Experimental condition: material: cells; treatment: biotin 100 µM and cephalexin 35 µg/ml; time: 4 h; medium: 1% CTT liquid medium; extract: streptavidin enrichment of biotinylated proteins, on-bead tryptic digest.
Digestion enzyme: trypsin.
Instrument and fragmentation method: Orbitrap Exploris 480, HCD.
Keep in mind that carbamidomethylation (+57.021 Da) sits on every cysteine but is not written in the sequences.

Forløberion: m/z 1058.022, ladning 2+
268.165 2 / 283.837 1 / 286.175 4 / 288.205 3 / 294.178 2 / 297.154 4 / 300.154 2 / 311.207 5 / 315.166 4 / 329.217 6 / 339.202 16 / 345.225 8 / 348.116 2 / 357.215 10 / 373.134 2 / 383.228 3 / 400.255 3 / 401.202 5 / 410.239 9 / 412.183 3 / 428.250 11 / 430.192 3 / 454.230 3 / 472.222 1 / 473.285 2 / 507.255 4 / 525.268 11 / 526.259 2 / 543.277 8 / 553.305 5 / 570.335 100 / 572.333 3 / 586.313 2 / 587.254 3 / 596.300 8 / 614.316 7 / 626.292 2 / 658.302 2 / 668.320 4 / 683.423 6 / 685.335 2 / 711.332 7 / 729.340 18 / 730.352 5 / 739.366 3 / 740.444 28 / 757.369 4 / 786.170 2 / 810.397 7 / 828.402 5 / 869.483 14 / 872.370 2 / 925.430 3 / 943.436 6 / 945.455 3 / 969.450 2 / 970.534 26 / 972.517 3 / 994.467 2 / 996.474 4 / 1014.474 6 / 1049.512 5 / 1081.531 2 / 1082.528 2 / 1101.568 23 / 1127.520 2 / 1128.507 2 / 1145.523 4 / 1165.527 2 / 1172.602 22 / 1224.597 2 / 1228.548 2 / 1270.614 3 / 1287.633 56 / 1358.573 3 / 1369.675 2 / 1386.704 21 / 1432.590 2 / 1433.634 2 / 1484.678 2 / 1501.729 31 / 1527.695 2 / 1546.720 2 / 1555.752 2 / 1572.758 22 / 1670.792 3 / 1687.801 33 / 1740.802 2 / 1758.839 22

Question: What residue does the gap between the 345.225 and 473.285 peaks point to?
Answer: Measured gap 128.060 versus residue mass 128.059: a match to glutamine (Q).

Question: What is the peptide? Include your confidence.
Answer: AATLADADVDAMTEGLPQGLR, confident

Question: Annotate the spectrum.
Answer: 268.17 internal GLP | 286.18 internal ATL | 288.21 y2 | 300.15 internal LAD | 329.22 a4 | 339.20 b4-H2O | 345.23 y3 | 357.22 b4 | 373.13 internal ADAD | 400.26 a5 | 401.20 internal TLAD | 410.24 b5-H2O | 428.25 b5 | 473.29 y4 | 525.27 b6-H2O | 543.28 b6 | 553.31 y5-NH3 | 570.34 y5 | 596.30 b7-H2O | 614.32 b7 | 683.42 y6 | 685.34 y13-NH3++ | 711.33 b8-H2O | 729.34 b8 | 740.44 y7 | 810.40 b9-H2O | 828.40 b9 | 869.48 y8 | 925.43 b10-H2O | 943.44 b10 | 970.53 y9 | 996.47 b11-H2O | 1014.47 b11 | 1049.51 precursor-NH3++ | 1101.57 y10 | 1127.52 b12-H2O | 1145.52 b12 | 1172.60 y11 | 1228.55 b13-H2O | 1270.61 y12-NH3 | 1287.63 y12 | 1369.68 y13-NH3 | 1386.70 y13 | 1484.68 y14-NH3 | 1501.73 y14 | 1527.70 b16-H2O | 1555.75 y15-NH3 | 1572.76 y15 | 1670.79 y16-NH3 | 1687.80 y16 | 1740.80 y17-H2O | 1758.84 y17

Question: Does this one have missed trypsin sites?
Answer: No.

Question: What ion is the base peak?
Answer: That peak, m/z 570.335, is y5: the last 5 residues (PQGLR), charge 1+.

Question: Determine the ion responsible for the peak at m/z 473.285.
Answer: Peak m/z 473.285 -> y4: the last 4 residues (QGLR), charge 1+.

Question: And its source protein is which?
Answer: non-specific serine/threonine protein kinase (BHS09_23985, A0AAE6G2T7), residues 309 to 329.